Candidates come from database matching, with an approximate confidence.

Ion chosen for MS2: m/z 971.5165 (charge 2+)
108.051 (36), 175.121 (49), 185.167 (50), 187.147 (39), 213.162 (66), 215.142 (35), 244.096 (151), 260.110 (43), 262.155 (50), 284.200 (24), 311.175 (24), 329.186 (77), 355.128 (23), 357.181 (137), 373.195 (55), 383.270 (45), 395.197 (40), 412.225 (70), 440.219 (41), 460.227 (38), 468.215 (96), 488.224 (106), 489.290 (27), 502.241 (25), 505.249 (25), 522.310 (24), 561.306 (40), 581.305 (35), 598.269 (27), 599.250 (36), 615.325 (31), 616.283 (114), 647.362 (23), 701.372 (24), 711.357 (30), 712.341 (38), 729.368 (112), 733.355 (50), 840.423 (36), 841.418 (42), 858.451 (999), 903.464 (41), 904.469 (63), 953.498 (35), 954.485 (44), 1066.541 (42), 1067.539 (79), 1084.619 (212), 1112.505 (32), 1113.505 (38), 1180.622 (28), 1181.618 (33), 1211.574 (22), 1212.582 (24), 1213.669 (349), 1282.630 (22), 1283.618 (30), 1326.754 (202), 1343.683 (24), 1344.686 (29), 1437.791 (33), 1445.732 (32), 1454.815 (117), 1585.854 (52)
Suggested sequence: N(deam)GALMQIELLPNSANISR
Estimated confidence: highly likely, 90%
PTMs: deamidation on N1; Formula: C82H140N24O28S; Monoisotopic mass: 1940.9990 Da; Backbone bonds with an ion: 9 of 17
Assigned peaks:
mz,ion
175.121,y1
244.096,b3
260.110,internal MQ
262.155,y2
329.186,a4
357.181,b4
373.195,internal LMQ
412.225,internal LPNS
460.227,a5
488.224,b5
502.241,internal MQIE
598.269,b6-H2O
616.283,b6
701.372,a7
711.357,b7-H2O
712.341,b7-NH3
729.368,b7
858.451,y8
1084.619,y10
1213.669,y11
1326.754,y12
1437.791,y13-NH3
1454.815,y13
1585.854,y14

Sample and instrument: The sample: material: bacterial cells; medium: meat simulation medium; time: exponential growth phase. Cleaved with trypsin. The instrument in this experiment was Q Exactive HF-X; ions were fragmented by HCD.